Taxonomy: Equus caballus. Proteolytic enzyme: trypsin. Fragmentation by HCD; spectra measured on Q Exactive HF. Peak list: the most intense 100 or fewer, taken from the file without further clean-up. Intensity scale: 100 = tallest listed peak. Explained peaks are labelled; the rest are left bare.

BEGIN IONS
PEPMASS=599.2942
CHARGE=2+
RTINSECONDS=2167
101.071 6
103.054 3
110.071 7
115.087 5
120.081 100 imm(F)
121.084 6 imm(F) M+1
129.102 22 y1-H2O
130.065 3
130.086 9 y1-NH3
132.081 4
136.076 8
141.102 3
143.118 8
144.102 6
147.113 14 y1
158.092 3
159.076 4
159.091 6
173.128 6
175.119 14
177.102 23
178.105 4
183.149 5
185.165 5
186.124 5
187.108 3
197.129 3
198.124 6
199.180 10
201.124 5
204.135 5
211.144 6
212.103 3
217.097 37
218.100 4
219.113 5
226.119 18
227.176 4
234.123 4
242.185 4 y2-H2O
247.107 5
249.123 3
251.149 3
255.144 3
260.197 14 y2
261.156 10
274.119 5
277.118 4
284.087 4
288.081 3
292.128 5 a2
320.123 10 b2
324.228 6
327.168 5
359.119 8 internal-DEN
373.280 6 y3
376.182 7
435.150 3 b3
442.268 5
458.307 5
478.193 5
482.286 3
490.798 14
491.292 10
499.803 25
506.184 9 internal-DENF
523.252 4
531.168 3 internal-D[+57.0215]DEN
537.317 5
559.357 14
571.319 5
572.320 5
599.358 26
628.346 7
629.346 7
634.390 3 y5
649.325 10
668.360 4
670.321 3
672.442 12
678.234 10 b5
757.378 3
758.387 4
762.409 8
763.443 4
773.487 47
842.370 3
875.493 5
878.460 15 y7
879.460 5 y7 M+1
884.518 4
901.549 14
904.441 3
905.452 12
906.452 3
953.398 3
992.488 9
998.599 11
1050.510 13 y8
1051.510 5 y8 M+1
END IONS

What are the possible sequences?
FD[+57.0215]DENFILK
Assignment confidence: 85%
Close rivals: [+57.0215]-FDDENFILK 5%

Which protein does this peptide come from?
Peptidyl-prolyl cis-trans isomerase E (A0A9L0TF16), residues 219 to 227 (other genes whose proteins hold it: 8).

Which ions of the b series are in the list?
b2, b3 and b5.

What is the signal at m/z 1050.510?
Peak m/z 1050.510 -> y8: the last 8 residues (DDENFILK), charge 1+.

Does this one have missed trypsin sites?
None present.